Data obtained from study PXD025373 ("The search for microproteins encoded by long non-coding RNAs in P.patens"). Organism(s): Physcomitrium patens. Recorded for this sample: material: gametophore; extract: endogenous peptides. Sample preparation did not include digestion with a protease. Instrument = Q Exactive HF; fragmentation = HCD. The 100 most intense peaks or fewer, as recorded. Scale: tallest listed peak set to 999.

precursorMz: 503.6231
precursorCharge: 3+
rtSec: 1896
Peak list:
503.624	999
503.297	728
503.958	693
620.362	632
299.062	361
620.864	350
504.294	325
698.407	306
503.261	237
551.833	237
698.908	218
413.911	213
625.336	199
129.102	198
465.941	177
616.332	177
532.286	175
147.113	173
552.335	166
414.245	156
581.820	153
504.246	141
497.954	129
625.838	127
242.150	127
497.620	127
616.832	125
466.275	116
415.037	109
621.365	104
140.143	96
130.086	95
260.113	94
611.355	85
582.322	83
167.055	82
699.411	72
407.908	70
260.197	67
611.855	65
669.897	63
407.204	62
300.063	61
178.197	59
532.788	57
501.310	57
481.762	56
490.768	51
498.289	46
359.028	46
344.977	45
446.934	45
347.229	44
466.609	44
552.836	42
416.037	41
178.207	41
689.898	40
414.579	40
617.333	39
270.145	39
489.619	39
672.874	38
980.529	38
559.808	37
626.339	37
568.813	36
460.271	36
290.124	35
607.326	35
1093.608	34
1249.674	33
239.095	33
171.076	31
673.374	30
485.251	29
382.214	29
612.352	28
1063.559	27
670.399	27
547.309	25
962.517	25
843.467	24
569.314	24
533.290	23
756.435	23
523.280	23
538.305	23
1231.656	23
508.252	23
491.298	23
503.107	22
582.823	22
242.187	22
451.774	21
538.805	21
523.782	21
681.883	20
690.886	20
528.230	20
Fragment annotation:
147.11: y1+ +K
260.20: y2+ +L
347.23: y3+ +S
451.77: y8++
501.31: y9++ +V
551.83: y10++ +T
620.36: y11++ +H
413.91: y11+++
669.90: y12++ +V
446.93: y12+++
698.41: y13++ +G
465.94: y13+++
171.08: b2+ +(ac)-AG
270.15: b3+ +V
407.20: b4+ +H
508.25: b5+ +T
607.33: b6+ +V
382.21: b7++ +R
1063.56: b10+ +VSN
532.29: b10++
581.82: b11++ +V
1249.67: b12+ +S
625.34: b12++
681.88: b13++ +L
129.10: y1-H2O+
130.09: y1-NH3+
242.19: y2-H2O+
611.36: y11-H2O++
689.90: y13-NH3++
523.28: b10-H2O++
1231.66: b12-H2O+
616.33: b12-H2O++
672.87: b13-H2O++
242.15: a3+
497.62: precursor-H2O+++
503.62: precursor+++
414.25: y11+++ M+1
414.58: y11+++ M+2
466.28: y13+++ M+1
466.61: y13+++ M+2
497.95: precursor-H2O+++ M+1
498.29: precursor-H2O+++ M+2
503.96: precursor+++ M+1
504.29: precursor+++ M+2
523.78: b10-H2O++ M+1
532.79: b10++ M+1
533.29: b10++ M+2
552.34: y10++ M+1
552.84: y10++ M+2
582.32: b11++ M+1
582.82: b11++ M+2
611.86: y11-H2O++ M+1
612.35: y11-H2O++ M+2
616.83: b12-H2O++ M+1
617.33: b12-H2O++ M+2
620.86: y11++ M+1
621.37: y11++ M+2
625.84: b12++ M+1
626.34: b12++ M+2
670.40: y12++ M+1
673.37: b13-H2O++ M+1
698.91: y13++ M+1
699.41: y13++ M+2
Assignment: (ac)-AGVHTVRVSNVSLK, 99%
PTMs: acetylation on the N-terminus
Formula: C65H113N21O20
Monoisotopic mass: 1507.8471 Da
Intensity explained: 73%
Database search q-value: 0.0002
Protein: RRM domain-containing protein (LOC112295177, A9RML4)
Species: Physcomitrium patens
Observed mass: 1507.847 Da
Residues whose order the peaks leave open: V8-N10